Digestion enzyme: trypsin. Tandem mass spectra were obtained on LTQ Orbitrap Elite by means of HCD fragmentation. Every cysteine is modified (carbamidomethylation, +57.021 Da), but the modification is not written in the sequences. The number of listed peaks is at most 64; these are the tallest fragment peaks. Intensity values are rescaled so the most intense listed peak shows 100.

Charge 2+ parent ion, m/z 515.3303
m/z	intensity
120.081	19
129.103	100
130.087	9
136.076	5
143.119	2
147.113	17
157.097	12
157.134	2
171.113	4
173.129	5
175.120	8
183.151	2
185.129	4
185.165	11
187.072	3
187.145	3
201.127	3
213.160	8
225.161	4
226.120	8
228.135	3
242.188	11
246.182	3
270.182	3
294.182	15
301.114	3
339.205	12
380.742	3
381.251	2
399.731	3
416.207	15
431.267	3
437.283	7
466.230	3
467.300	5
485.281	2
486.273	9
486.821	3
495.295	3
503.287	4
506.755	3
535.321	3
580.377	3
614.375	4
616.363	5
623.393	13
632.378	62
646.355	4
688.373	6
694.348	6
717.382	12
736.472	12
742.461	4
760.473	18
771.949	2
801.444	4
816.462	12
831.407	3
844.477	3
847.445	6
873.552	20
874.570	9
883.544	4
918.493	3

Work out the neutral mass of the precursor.
1028.646 Da [(m/z − 1.00728) × 2].

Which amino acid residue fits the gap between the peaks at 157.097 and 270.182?
Measured gap 113.085 versus residue mass 113.084: a match to leucine or isoleucine (L/I).

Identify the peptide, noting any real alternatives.
GVLKPQIFK
Posterior probability: 90%

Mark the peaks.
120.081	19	immonium F
129.103	100	a2
130.087	9	y1-NH3
136.076	5	?
143.119	2	?
147.113	17	y1
157.097	12	b2
157.134	2	?
171.113	4	?
173.129	5	?
175.120	8	?
183.151	2	?
185.129	4	?
185.165	11	internal-VL-CO
187.072	3	?
187.145	3	?
201.127	3	?
213.160	8	internal-VL
225.161	4	?
226.120	8	internal-PQ
228.135	3	?
242.188	11	a3
246.182	3	?
270.182	3	b3
294.182	15	y2
301.114	3	?
339.205	12	internal-PQI
380.742	3	y6(2+)
381.251	2	b4-NH3
399.731	3	?
416.207	15	?
431.267	3	?
437.283	7	y7(2+)
466.230	3	?
467.300	5	internal-LKPQ
485.281	2	?
486.273	9	internal-PQIF
486.821	3	y8(2+)
495.295	3	?
503.287	4	?
506.755	3	?
535.321	3	y4
580.377	3	?
614.375	4	?
616.363	5	?
623.393	13	b6
632.378	62	y5
646.355	4	?
688.373	6	?
694.348	6	?
717.382	12	?
736.472	12	b7
742.461	4	?
760.473	18	y6
771.949	2	?
801.444	4	?
816.462	12	?
831.407	3	?
844.477	3	?
847.445	6	?
873.552	20	y7
874.570	9	?
883.544	4	b8
918.493	3	?

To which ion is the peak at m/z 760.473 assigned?
Peak at m/z 760.473, assigned y6: the last 6 residues (KPQIFK), charge 1+.